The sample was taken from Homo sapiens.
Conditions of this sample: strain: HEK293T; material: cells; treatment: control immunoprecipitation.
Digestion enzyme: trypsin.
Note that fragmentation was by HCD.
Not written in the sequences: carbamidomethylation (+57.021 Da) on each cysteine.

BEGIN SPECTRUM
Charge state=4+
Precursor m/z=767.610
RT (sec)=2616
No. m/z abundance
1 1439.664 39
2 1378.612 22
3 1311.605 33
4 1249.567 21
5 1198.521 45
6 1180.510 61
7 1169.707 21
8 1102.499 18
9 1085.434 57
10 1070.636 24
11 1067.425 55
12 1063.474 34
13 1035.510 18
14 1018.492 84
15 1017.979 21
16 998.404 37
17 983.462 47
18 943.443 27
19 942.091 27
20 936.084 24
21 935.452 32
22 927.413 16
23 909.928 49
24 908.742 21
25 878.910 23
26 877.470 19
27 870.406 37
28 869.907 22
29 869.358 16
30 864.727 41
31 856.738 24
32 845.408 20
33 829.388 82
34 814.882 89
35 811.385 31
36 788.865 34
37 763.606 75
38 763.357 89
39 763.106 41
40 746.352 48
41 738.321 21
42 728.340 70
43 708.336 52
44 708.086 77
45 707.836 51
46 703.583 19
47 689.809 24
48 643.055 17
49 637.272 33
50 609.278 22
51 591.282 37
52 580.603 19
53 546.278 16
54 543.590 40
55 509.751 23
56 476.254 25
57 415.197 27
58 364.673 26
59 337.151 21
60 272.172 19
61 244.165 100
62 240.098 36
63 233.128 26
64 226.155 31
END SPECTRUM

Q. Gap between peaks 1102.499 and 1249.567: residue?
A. The difference is 147.068, which corresponds to phenylalanine (F), residue mass 147.068.

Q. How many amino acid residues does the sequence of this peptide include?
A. The peptide has 25 residues.

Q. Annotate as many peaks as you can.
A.
m/z 244.165: y2 +PK
m/z 476.254: y4 +MT
m/z 591.282: y5 +D
m/z 728.340: y6 +H
m/z 364.673: y6^2
m/z 829.388: y7 +T
m/z 415.197: y7^2
m/z 1102.499: y9 +CI
m/z 1249.567: y10 +F
m/z 1378.612: y11 +E
m/z 689.809: y11^2
m/z 746.352: y12^2 +L
m/z 814.882: y13^2 +H
m/z 543.590: y13^3
m/z 878.910: y14^2 +Q
m/z 935.452: y15^2 +L
m/z 1035.510: y17^2 +SI
m/z 856.738: y21^3
m/z 943.443: y23^3 +PY
m/z 707.836: y23^4
m/z 240.098: b2 +[-17.0265]-QQ
m/z 337.151: b3 +P
m/z 637.272: b5 +YH
m/z 738.321: b6 +T
m/z 869.358: b7 +M
m/z 998.404: b8 +E
m/z 1085.434: b9 +S
m/z 1198.521: b10 +I
m/z 1311.605: b11 +L
m/z 1439.664: b12 +Q
m/z 788.865: b13^2 +H
m/z 845.408: b14^2 +L
m/z 909.928: b15^2 +E
m/z 983.462: b16^2 +F
m/z 1063.474: b17^2 +C
m/z 864.727: b21^3
m/z 942.091: b23^3 +MT
m/z 226.155: y2-18
m/z 869.907: y14-18^2
m/z 1067.425: b9-18
m/z 1180.510: b10-18
m/z 609.278: a5
m/z 763.106: precursor-18^4
m/z 763.357: precursor-17^4
m/z 708.086: y23^4 iso1
m/z 708.336: y23^4 iso2
m/z 763.606: precursor-17^4 iso1
m/z 870.406: y14-18^2 iso1

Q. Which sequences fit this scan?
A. [-17.0265]-QQPYHTMESILQHLEFCITHDMTPK, firm